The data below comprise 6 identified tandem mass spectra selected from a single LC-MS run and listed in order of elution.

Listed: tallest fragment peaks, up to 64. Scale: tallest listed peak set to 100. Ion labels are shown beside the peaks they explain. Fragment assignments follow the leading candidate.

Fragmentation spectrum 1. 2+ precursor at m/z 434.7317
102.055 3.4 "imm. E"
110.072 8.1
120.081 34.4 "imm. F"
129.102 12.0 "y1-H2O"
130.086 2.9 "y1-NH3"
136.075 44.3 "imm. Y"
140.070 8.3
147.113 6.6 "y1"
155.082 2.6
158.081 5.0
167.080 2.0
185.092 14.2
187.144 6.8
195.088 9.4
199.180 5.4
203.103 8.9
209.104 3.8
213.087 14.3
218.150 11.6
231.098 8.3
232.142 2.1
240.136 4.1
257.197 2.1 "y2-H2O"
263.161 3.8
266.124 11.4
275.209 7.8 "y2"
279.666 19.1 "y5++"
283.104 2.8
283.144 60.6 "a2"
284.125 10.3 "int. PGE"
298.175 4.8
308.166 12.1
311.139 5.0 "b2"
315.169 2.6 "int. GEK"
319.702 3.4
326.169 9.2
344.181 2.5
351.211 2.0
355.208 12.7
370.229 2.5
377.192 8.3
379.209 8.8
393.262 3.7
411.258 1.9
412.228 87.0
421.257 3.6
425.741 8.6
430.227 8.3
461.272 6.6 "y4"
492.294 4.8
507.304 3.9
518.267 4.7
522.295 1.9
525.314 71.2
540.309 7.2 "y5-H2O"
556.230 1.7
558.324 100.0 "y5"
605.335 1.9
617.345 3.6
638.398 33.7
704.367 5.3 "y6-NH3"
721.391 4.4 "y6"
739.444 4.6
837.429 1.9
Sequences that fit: {"FYPGEKK": "99%"}
Modified residues: none | Explained intensity: 43% | Cleavages seen: 5 of 6
Looks chimeric with: ETIIGHAK, 2+, precursor 434.75. Ions: y2 at 218.150, b2 at 231.098, b3 at 344.181, y3 at 355.208, y4 at 412.228, y5 at 525.314, y6 at 638.398, y7 at 739.444

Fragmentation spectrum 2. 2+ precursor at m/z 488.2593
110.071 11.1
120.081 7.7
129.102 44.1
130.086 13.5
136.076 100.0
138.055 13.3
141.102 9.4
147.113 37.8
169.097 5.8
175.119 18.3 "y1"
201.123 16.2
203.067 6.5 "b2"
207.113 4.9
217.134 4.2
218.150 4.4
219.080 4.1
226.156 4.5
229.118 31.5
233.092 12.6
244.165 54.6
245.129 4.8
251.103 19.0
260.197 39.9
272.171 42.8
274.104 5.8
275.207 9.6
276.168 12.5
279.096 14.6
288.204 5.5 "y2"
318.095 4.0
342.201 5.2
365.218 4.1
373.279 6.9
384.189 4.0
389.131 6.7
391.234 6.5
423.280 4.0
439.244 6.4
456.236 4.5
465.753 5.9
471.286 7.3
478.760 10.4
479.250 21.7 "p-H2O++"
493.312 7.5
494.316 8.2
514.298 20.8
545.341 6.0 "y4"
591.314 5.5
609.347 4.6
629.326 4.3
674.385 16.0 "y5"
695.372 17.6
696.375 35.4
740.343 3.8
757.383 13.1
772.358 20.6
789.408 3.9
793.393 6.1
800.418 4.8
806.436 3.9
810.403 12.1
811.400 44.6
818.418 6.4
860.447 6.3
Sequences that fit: {"DSVEEKIR": "90%"}
Modified residues: none | Explained intensity: 8% | Cleavages seen: 5 of 7

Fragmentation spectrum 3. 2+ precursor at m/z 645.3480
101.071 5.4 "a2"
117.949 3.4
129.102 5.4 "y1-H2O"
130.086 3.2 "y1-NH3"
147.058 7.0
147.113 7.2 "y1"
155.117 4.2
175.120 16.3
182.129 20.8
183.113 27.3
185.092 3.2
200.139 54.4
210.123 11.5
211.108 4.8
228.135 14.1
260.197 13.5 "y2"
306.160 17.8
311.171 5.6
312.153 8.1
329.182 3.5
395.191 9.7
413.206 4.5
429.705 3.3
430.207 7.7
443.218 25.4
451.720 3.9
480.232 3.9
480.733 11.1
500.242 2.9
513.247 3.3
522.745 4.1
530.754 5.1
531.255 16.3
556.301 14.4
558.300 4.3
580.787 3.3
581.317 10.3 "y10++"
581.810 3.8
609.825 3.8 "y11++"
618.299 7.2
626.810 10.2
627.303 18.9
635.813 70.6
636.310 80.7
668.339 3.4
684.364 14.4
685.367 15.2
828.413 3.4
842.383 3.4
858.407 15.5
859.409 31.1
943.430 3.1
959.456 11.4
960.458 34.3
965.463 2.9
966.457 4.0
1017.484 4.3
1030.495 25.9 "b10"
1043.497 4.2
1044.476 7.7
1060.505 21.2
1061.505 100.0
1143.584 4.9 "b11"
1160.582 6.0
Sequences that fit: {"AGPYSRPVSDLK": "90%"}
Modified residues: none | Explained intensity: 9% | Cleavages seen: 4 of 11

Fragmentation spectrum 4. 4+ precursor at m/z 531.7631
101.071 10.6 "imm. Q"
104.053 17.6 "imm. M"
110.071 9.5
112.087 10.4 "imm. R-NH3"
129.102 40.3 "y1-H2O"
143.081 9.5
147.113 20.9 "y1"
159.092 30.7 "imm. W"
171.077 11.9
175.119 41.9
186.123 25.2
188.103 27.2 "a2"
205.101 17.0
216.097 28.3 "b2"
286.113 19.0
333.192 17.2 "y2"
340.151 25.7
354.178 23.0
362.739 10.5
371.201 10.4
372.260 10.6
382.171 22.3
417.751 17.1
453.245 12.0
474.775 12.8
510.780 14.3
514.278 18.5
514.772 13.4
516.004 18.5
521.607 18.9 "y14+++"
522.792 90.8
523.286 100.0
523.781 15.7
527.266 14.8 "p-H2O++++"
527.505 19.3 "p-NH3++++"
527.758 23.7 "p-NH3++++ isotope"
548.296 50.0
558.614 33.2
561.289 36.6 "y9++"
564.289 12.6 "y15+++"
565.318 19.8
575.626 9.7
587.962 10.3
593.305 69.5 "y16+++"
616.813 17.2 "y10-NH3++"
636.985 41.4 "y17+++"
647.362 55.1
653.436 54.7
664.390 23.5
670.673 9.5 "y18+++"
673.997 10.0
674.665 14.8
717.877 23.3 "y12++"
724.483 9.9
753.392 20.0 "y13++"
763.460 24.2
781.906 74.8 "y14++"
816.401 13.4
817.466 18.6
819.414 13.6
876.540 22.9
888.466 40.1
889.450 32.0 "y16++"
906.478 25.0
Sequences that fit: {"NTMSQGAGKQPSDRYVAWK": "99%"}
Modified residues: none | Explained intensity: 38% | Cleavages seen: 10 of 18
Looks chimeric with: GGNGLVSFRR, 2+, precursor 531.79. Ions: y1 at 175.119, b4 at 286.113, y4 at 565.318, y5 at 664.390, b9 at 888.466

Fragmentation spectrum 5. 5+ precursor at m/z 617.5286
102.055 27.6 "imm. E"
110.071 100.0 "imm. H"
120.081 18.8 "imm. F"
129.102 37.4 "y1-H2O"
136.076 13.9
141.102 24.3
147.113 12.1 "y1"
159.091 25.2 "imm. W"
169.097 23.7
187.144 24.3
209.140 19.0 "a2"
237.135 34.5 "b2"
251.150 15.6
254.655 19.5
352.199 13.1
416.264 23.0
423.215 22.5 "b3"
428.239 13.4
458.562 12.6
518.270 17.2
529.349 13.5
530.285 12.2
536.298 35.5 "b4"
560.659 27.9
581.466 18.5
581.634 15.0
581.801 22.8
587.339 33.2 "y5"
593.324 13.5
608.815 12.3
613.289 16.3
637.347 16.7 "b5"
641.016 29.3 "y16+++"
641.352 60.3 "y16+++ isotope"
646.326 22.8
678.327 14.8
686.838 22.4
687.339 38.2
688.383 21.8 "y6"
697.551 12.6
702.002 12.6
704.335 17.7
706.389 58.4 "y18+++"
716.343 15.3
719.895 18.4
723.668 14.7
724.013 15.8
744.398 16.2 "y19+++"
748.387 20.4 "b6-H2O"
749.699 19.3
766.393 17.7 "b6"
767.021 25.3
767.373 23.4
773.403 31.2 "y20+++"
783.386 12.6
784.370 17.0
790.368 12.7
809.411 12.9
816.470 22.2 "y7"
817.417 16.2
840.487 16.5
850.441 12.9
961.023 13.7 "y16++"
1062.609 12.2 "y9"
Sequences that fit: {"HVWLTESNPVHIEHWGVFVKTPEITK": "99%"}
Modified residues: none | Explained intensity: 49% | Cleavages seen: 13 of 25

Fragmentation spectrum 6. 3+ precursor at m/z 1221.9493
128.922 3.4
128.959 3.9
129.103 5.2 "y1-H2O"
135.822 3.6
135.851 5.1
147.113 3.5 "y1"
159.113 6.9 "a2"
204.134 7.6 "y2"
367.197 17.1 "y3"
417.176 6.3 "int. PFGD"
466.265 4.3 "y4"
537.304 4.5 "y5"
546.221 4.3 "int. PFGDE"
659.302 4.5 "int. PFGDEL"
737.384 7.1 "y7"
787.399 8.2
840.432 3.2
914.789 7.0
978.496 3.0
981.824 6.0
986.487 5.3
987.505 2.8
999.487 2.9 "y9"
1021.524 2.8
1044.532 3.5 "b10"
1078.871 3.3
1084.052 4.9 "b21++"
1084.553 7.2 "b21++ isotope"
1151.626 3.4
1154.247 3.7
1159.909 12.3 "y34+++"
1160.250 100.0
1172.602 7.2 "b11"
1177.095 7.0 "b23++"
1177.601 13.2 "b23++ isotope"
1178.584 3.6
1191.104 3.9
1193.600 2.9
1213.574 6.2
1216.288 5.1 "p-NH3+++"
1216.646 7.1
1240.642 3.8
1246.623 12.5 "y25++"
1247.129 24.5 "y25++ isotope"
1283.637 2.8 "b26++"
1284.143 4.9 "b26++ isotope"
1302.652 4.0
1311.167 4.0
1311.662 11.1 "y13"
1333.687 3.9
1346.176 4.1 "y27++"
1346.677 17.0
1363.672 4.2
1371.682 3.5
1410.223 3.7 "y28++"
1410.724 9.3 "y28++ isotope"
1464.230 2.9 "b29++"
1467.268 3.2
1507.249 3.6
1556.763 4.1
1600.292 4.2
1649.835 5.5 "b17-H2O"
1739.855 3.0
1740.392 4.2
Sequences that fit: {"SVPFGDELKAQPQGGGVTLREADGGVVFDAEAVYGK": "90%"}
Modified residues: none | Explained intensity: 46% | Cleavages seen: 15 of 35

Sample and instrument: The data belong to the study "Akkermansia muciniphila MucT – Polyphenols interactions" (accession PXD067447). The analysed material came from Akkermansia muciniphila ATCC BAA-835. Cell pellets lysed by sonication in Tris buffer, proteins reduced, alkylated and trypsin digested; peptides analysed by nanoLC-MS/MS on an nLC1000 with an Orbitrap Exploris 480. Conditions of this sample: strain: MucT (ATCC BAA-835); material: cells; medium: basal medium; treatment: vehicle control; time: 12 h. Digestion was done with trypsin. Data were collected with HCD fragmentation on Orbitrap Exploris 480.